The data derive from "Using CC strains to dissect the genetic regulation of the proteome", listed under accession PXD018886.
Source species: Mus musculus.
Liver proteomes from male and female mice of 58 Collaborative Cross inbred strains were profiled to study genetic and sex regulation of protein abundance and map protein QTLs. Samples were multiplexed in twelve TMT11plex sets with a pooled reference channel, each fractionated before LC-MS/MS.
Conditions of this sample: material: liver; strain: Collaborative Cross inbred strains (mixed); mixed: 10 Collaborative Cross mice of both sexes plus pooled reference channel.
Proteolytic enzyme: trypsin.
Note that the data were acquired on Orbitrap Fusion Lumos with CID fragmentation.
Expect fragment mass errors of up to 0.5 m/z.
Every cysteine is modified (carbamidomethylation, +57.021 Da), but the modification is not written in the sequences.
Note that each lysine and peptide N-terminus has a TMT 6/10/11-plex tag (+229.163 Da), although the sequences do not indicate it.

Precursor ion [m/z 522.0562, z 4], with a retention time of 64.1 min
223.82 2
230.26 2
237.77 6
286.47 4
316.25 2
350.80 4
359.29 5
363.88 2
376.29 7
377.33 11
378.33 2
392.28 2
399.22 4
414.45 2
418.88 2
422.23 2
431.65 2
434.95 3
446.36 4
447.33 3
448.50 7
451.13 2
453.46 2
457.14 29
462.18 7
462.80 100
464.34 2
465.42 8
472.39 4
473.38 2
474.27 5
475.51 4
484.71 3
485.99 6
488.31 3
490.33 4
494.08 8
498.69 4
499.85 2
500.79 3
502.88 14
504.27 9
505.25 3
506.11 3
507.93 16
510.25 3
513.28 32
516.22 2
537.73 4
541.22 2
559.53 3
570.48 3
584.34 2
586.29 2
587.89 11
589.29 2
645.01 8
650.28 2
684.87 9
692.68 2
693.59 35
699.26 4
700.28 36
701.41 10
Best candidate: FPPEPNGILHIGHAK
Match probability: 0.99
Elemental formula: C92[13C]8H155N23[15N]2O23; Error: +1.0 ppm; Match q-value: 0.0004; Organism: Mus musculus; Measured neutral mass: 2084.196 Da; Order taken from the database: P3-E4, G7-I8, L9-G12, H13-A14
What each peak is: 376.29 y1+, 377.33 b1+, 378.33 b1+ isotope, 462.80 y11+++, 474.27 b2+, 502.88 y7++, 584.34 y3+, 587.89 y9++, 645.01 y10++, 693.59 y11++, 700.28 b4+, 701.41 b4+ isotope